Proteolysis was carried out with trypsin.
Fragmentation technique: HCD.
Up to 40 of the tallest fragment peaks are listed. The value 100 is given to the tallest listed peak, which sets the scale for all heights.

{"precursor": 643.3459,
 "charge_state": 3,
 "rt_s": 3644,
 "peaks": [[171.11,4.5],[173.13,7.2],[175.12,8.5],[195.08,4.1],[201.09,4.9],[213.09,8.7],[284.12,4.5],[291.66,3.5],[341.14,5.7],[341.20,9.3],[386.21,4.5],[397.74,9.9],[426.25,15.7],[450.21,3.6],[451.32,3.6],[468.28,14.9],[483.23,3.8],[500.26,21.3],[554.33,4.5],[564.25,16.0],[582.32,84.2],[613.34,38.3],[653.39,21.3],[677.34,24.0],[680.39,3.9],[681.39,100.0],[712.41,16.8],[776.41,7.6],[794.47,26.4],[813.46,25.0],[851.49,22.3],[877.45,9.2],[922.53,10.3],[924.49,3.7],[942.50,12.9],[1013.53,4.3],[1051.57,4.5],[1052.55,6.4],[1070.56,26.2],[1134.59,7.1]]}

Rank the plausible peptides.
#1 (tmtpro)-YNVLGAETVLNQM(ox)R: 99%

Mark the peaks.
int LG (171.11) | y_1 (175.12) | int AE (201.09) | y_3-CH4SO (386.21) | y_3 (450.21) | b_1 (468.28) | y_4-CH4SO (500.26) | a_2 (554.33) | y_4 (564.25) | b_2 (582.32) | y_5-CH4SO (613.34) | a_3 (653.39) | y_5 (677.34) | b_3 (681.39) | y_6-CH4SO (712.41) | y_6 (776.41) | b_4 (794.47) | y_7-CH4SO (813.46) | b_5 (851.49) | y_7 (877.45) | b_6 (922.53) | y_8-CH4SO (942.50) | y_9-CH4SO (1013.53) | b_7 (1051.57) | y_10-CH4SO (1070.56)